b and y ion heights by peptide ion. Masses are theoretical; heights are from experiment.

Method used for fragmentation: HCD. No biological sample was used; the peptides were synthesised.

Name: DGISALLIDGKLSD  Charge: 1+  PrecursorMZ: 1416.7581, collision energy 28
444.209 18 b5
462.256 11 y4
519.277 45 y5
557.293 64 b6
634.304 48 y6
670.377 94 b7
747.388 36 y7
783.461 38 b8
860.472 27 y8
898.488 16 b9
955.509 11 b10
973.556 14 y9
1044.594 10 y10
1083.604 25 b11
1131.626 13 y11
1196.688 100 b12
1283.721 37 b13
1301.731 26 y13

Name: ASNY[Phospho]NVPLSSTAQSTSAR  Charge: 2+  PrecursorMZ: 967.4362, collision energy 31
333.188 2 y3
516.149 5 b4
521.268 3 y5
630.192 6 b5
649.326 3 y6
720.363 2 y7
729.260 13 b6
821.411 2 y8
908.443 5 y9
995.475 9 y10
1108.559 3 y11
1205.612 100 y12
1304.680 4 y13
1418.723 2 y14

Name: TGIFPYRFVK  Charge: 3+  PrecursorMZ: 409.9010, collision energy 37
147.113 20 y1
159.076 17 b2
246.181 3 y2
272.160 3 b3
393.250 5 y3
405.237 60 y6(2+)
418.227 4 b7(2+)
478.771 7 y7(2+)
549.351 10 y4
712.414 38 y5
809.467 100 y6
956.535 18 y7

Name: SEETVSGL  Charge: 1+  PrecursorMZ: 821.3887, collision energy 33
132.102 6 y1
189.123 8 y2
217.082 100 b2
276.155 26 y3
346.124 56 b3
375.224 9 y4
447.172 56 b4
546.241 6 b5
633.273 5 b6

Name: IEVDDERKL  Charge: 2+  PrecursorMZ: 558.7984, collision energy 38
132.102 3 y1
243.134 65 b2
260.197 5 y2
330.687 5 y5(2+)
388.201 6 y6(2+)
416.298 14 y3
437.735 11 y7(2+)
493.251 11 b8(2+)
502.256 3 y8(2+)
545.341 71 y4
660.367 38 y5
775.394 65 y6
874.463 100 y7
985.495 13 b8
1003.505 53 y8